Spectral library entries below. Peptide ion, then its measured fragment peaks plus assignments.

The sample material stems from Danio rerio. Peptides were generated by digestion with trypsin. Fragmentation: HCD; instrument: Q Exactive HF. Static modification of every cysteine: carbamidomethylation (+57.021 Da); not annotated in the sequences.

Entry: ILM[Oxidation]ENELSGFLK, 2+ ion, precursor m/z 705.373
110.07	15	?
120.08	66	immonium F
129.10	30	y1-H2O
130.07	13	?
130.09	21	y1-NH3
136.08	54	?
147.11	46	y1
157.13	14	?
159.09	30	?
175.09	100	?
175.12	15	?
181.06	14	?
185.17	92	?
195.08	18	?
199.18	68	a2
201.12	24	?
202.08	16	?
203.07	27	?
212.10	29	?
213.09	29	?
213.16	44	?
215.14	25	?
217.08	40	?
220.09	18	?
227.18	26	b2
229.12	17	?
233.13	22	?
245.08	15	?
260.20	20	y2
261.13	31	?
286.14	16	?
318.11	14	?
389.18	91	?
488.25	32	?
551.32	28	y5
575.28	20	?
592.79	15	?
600.33	22	?
664.41	24	y6
670.36	29	?
740.39	16	?
741.38	21	?
771.46	21	?
772.47	26	?
773.46	14	?
785.39	23	?
793.44	13	y7
822.38	18	?
875.96	31	?
882.33	16	?
886.49	48	?
887.49	60	?
890.44	14	?
907.48	43	y8
948.27	16	?
968.47	35	?
999.57	14	?
1000.57	15	?
1036.54	47	y9
1115.60	17	?
1119.57	35	y10-CH4SO
1183.57	38	y10
1198.53	13	?
1258.40	15	?
Confidence: confident, 99%

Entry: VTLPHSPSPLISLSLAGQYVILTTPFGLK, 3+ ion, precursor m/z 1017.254
110.07	64	immonium H
120.08	48	immonium F
129.10	38	y1-H2O
133.08	18	?
136.08	23	immonium Y
147.11	26	y1
185.17	19	?
201.12	29	b2
243.13	19	?
262.15	25	?
437.22	18	?
551.26	33	?
561.34	100	y5
606.85	19	?
615.35	24	b12 2+
662.39	55	y6
664.35	32	?
706.40	27	b14-H2O 2+
706.90	18	?
747.44	25	?
747.94	29	?
763.44	90	y7
779.36	48	?
812.49	39	?
876.53	74	y8
877.52	30	?
878.43	83	?
879.45	44	?
919.66	21	?
927.02	27	?
927.53	61	?
932.48	30	?
943.16	36	?
981.53	34	b19 2+
984.55	60	?
985.05	98	?
989.60	83	y9
990.62	50	?
991.53	36	?
1011.52	37	?
1029.57	38	b10
1088.69	73	y10
1089.68	25	?
1098.84	25	?
1099.08	22	?
1113.56	19	?
1120.56	27	?
1131.59	20	?
1131.84	18	?
1142.66	54	b11
1143.65	21	?
1177.15	20	?
1177.62	25	?
1201.68	38	?
1229.67	23	b12
1235.65	20	?
1251.74	51	y11
1252.72	32	?
1343.71	25	?
1411.78	19	b14-H2O
1436.82	80	y13
1437.84	55	?
1438.81	20	?
1507.85	43	y14
Confidence: confident, 99%

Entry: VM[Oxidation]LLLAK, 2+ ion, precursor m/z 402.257
110.07	48	?
120.08	100	?
121.10	8	?
126.54	8	?
129.10	57	y1-H2O
130.09	39	y1-NH3
136.08	20	?
143.12	13	?
144.08	12	?
147.11	41	y1
153.43	8	?
166.09	72	?
170.06	23	?
175.12	40	?
183.11	14	b2-CH4SO
185.17	19	?
187.14	9	?
197.13	18	?
199.18	21	?
201.12	15	y2-NH3
208.98	13	?
210.15	14	?
213.16	16	?
213.35	73	?
215.14	12	?
218.15	38	y2
227.18	28	?
247.11	24	b2
251.15	19	?
260.20	14	?
271.18	9	?
304.18	13	?
322.19	12	?
331.23	20	y3
340.26	9	internal LLL
370.26	25	prec-CH4SO 2+
374.21	19	internal M[Oxidation]LL
384.24	42	?
444.32	21	y4
461.25	42	?
485.25	13	?
557.41	51	y5
574.33	11	?
632.31	14	?
640.44	38	y6-CH4SO
689.42	10	?
704.44	43	y6
Confidence: confident, 99%

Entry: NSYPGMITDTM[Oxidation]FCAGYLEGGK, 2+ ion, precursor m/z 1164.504
129.10	14	y1-H2O
136.08	97	immonium Y
147.11	12	y1
155.08	21	internal PG
172.11	8	?
174.09	11	a2
202.08	44	b2
204.09	7	?
204.13	10	y2
213.11	15	?
258.13	7	?
261.16	54	y3
286.12	57	internal PGM
347.14	37	b3-H2O
365.15	53	b3
366.15	7	?
371.21	27	?
387.17	7	?
390.20	42	y4
399.21	32	internal PGMI
482.24	10	?
500.26	7	internal PGMIT
503.28	34	y5
597.27	7	?
615.29	27	internal PGMITD
633.23	7	b6-NH3
650.26	9	b6
666.35	16	y6
698.32	8	?
723.37	37	y7
745.34	7	b7-H2O
794.41	26	y8
941.93	7	?
950.44	38	y18-CH4SO 2+
954.43	26	y9
973.42	12	y18-H2O 2+
973.94	15	?
982.44	100	y18 2+
1032.46	10	?
1063.96	13	y19 2+
1101.51	30	y10
1156.57	10	?
1184.55	10	y11-CH4SO
1248.55	14	y11
1285.60	16	?
1349.59	31	y12
1350.57	20	?
1400.62	16	y13-CH4SO
1401.61	7	?
1464.62	24	y13
1501.68	38	y14-CH4SO
1502.66	21	?
1547.64	7	y14-H2O
1565.67	63	y14
1567.64	17	?
1614.73	13	?
1678.75	25	y15
1703.71	7	?
1810.80	7	?
1866.80	9	y17
1899.89	16	?
1900.86	22	?
1901.84	10	?
1963.87	30	y18
Confidence: confident, 99%